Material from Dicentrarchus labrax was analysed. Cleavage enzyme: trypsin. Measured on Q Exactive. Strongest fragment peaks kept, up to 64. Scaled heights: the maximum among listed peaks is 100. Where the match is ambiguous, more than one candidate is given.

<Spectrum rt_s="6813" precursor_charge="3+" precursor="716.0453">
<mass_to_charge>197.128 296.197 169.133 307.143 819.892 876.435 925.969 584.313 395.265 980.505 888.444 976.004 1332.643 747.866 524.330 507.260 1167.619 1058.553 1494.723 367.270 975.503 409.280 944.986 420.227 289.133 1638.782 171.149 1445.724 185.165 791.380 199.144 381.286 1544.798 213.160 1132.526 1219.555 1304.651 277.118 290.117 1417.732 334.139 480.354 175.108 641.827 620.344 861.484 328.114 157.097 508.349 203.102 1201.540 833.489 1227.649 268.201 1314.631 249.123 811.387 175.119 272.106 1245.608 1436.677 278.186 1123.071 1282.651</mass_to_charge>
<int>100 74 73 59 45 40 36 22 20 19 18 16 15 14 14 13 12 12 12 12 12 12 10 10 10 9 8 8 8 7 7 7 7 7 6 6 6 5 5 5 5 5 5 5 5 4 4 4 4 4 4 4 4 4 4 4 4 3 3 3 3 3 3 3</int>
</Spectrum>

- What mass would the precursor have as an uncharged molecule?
  That works out to 2145.114 Da: (m/z − 1.00728) × 3.

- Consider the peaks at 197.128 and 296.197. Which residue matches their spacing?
  The gap amounts to 99.069; the matching residue is valine (V) at residue mass 99.068.

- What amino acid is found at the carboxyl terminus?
  Lysine, K.

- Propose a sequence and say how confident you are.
  VPVVLGSPDDVREYLSIC[Carbamidomethyl]K (very high)

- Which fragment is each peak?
  169.133 a2 | 171.149 internal VV-CO | 185.165 internal VL-CO | 197.128 b2 | 199.144 internal VV | 213.160 internal VL | 268.201 a3 | 278.186 b3-H2O | 289.133 y2-H2O | 290.117 y2-NH3 | 296.197 b3 | 307.143 y2 | 328.114 internal PDD | 367.270 a4 | 395.265 b4 | 409.280 internal PVVL | 420.227 y3 | 480.354 a5 | 507.260 y4 | 508.349 b5 | 584.313 y9^2+ | 620.344 y5 | 641.827 y10^2+ | 747.866 y12^2+ | 791.380 y13^2+ | 811.387 y14-NH3^2+ | 819.892 y14^2+ | 876.435 y15^2+ | 925.969 y16^2+ | 975.503 y17^2+ | 976.004 y17^2+ iso1 | 1167.619 y9 | 1282.651 y10 | 1494.723 y12 | 1638.782 y14

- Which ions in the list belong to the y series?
  y2, y3, y4, y5, y9, y10, y12, y13, y14, y15, y16 and y17.

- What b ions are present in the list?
  b2, b3, b4 and b5.

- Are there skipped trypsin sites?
  The chain stayed uncut after R12, which makes 1.